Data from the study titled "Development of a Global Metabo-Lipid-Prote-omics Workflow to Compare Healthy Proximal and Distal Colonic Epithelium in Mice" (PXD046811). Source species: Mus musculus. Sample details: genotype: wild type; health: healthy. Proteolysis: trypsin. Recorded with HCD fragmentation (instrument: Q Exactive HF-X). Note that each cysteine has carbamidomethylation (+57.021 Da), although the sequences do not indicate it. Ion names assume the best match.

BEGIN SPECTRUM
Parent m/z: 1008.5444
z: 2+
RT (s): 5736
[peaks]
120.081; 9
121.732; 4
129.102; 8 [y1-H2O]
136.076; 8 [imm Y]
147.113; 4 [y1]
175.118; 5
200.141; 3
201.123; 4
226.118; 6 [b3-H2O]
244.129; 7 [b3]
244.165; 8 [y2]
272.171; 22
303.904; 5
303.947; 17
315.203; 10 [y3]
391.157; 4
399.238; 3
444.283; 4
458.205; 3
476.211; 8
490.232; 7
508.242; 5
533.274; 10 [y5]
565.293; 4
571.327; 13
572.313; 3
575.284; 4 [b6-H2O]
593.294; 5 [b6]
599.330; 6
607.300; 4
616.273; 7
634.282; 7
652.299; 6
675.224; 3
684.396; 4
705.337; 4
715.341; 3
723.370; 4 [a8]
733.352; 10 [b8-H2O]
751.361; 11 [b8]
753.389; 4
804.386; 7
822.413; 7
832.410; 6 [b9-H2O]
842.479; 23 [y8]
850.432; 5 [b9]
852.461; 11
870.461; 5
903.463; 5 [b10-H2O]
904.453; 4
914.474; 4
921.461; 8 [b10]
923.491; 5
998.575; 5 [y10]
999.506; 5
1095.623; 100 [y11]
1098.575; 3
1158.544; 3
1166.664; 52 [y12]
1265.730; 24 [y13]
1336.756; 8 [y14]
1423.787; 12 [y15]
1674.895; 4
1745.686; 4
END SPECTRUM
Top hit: VSGVSYSAVAPGVPLVSMAPK (0.99)
Calculated mass: 2015.0761 Da
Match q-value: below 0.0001
Species: Mus musculus
Order taken from the database: V1-G3, V4-Y6, G12-V13, P14-V16, S17-M18